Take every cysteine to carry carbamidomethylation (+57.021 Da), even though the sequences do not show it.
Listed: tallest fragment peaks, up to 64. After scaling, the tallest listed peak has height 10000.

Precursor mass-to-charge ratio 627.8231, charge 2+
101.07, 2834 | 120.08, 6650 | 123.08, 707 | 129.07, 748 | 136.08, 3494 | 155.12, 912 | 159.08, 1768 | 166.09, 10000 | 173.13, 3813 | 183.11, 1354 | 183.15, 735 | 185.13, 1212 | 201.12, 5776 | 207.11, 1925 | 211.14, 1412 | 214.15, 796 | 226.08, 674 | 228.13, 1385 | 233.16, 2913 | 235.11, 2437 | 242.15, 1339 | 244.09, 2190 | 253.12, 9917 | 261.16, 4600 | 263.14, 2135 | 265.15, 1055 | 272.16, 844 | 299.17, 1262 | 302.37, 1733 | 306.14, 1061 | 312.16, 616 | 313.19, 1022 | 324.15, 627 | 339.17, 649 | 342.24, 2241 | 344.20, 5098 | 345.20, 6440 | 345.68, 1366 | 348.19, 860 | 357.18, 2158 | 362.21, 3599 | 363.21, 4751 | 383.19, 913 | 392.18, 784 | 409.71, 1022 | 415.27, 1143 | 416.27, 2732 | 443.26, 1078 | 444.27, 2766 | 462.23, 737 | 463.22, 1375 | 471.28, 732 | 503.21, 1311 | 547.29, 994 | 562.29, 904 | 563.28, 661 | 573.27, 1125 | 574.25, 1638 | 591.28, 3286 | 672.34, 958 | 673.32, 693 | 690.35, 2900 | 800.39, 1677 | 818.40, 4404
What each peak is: y1 at 166.09; y2 at 253.12; y3 at 324.15; b2 at 244.09; b3 at 357.18; b5 at 591.28; b6 at 690.35; b7 at 818.40; y2-H2O at 235.11; y3-H2O at 306.14; y5-H2O at 547.29; b2-H2O at 226.08; b3-H2O at 339.17; b4-NH3 at 503.21; b5-H2O at 573.27; b5-NH3 at 574.25; b6-H2O at 672.34; b6-NH3 at 673.32; b7-H2O at 800.39; a1 at 101.07; a5 at 563.28; internal AS at 159.08; internal LA at 185.13; internal QL-CO at 214.15; internal VQ at 228.13; internal QL at 242.15; internal LAS at 272.16; internal AVQ at 299.17; internal QLA at 313.19; internal IYA at 348.19; internal DIY at 392.18; internal YAVQ at 462.23; internal DIYA at 463.22; imm(F) at 120.08; imm(Y) at 136.08
Best candidate: QDIYAVQLASF [firm, 99%]
Elemental formula: C58H87N13O18; Precursor error: +1.9 ppm; Intensity explained: 54%; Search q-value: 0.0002; Neutral mass: 1253.632 Da; Specificity: one end was not made by the enzyme; Order not fixed by the main ion series: Q1-D2, Y4-A5

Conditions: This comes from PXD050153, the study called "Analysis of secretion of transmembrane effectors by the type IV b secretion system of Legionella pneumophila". This one is from Legionella pneumophila. Proteolytic enzyme: trypsin. Acquired on Q Exactive with HCD.